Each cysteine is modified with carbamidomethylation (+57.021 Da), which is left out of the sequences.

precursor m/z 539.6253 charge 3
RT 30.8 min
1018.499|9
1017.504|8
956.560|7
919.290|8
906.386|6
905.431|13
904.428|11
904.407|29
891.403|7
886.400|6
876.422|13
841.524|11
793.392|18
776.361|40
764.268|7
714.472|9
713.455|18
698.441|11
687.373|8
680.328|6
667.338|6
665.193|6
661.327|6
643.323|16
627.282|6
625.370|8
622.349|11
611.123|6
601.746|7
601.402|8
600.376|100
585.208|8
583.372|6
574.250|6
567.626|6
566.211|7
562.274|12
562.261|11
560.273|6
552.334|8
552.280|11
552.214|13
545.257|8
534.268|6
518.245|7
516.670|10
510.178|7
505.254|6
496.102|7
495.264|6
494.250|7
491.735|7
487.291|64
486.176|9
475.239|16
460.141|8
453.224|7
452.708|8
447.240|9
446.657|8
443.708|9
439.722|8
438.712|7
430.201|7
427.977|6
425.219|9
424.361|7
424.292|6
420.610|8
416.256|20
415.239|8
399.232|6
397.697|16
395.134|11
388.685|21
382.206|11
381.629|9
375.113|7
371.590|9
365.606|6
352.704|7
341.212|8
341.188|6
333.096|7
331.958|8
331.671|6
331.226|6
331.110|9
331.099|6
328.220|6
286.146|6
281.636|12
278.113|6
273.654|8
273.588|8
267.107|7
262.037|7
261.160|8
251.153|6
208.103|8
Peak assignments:
y3 416.256
y4 487.291
y5 600.376
y6 713.455
y7 841.524
y8 956.560
b4 475.239
b5 562.274
b5++ 281.636
b6 661.327
b7 776.361
b7++ 388.685
b8 904.428
b8++ 452.708
b9 1017.504
y2-NH3 286.146
y3-NH3 399.232
b6-H2O 643.323
b8-H2O 886.400
b8-H2O++ 443.708
a4 447.240
a8 876.422
b9 isotope 1018.499
Leading candidate: SHLHSVDQLLALQR 99%
PTMs: none
Molecular formula: C70H117N23O21
Precursor mass error: -15.7 ppm
Explained intensity: 41%
Cleavages seen: 8 of 13
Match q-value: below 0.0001
Observed mass: 1615.854 Da
Order not fixed by the main ion series: S1-H4, L12-R14

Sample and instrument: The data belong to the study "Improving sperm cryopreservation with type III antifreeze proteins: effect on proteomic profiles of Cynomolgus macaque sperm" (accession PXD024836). Recorded for this sample: organism: Macaca fascicularis; material: sperm. Proteolysis was carried out with trypsin. Analysis was carried out on timsTOF Pro.